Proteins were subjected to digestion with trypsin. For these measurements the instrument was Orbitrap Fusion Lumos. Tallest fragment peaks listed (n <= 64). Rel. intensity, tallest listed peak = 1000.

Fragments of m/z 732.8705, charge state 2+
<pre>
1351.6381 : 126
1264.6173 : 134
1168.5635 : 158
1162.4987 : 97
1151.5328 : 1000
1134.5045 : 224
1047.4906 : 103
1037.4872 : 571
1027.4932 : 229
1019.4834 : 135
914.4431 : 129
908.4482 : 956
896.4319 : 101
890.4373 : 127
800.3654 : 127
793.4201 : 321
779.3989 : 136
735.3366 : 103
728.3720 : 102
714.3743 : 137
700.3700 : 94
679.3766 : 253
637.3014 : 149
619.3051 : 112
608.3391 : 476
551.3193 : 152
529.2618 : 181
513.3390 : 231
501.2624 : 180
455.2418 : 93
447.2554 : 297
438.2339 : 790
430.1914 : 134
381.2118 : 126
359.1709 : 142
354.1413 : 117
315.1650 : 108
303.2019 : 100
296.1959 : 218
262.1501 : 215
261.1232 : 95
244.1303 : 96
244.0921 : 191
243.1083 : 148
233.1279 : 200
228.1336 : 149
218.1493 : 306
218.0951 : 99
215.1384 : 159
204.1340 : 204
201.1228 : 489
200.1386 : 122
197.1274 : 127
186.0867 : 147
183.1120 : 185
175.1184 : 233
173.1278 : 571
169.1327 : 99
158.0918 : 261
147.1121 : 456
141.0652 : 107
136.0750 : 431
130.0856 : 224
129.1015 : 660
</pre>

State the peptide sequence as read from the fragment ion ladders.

The 2+ precursor at m/z 732.8705 corresponds to a neutral mass of 1463.726 Da.

y ladder (C-terminus first), start = water + proton (19.018):
y1 147.1121: +128.0943 = K
y2 218.1493: +71.0372 = A
y3 381.2118: +163.0625 = Y
y4 438.2339: +57.0221 = G
y5 551.3193: +113.0854 = L/I
y6 608.3391: +57.0198 = G
y7 679.3766: +71.0375 = A
y8 793.4201: +114.0435 = N
y9 908.4482: +115.0281 = D
y10 1037.4872: +129.0390 = E
y11 1151.5328: +114.0456 = N
y12 1264.6173: +113.0845 = L/I
y13 1351.6381: +87.0208 = S
From: last y ion; to: whole peptide (MH+); difference: 113.10 = L/I

b series | from N-terminus | start H+ (1.007):
b2 201.1228: +200.1155 = perhaps L/I + S, or T + V (order unknown)
b(n) 1027.4932: +826.3704 = residues left unassigned

The peptide matched here is LSINEDNAGIGYAK; its mass is calculated as 1463.726 Da. Telling L from I takes more than these masses.

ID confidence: firm, 99%
Marked peaks: y1 (147.1121); y2 (218.1493); y3 (381.2118); y4 (438.2339); y5 (551.3193); y6 (608.3391); y7 (679.3766); y8 (793.4201); y9 (908.4482); y10 (1037.4872); y11 (1151.5328); y12 (1264.6173); y13 (1351.6381); b2 (201.1228); b10 (1027.4932); y1-H2O (129.1015); y1-NH3 (130.0856); y2-H2O (200.1386); y9-H2O (890.4373); y10-H2O (1019.4834); y11-NH3 (1134.5045); b2-H2O (183.1120); b3-H2O (296.1959); a2 (173.1278); internal NA-CO (158.0918); internal NA (186.0867); internal IN (228.1336); internal NAG (243.1083); internal NE (244.0921); internal SIN (315.1650); immonium Y (136.0750)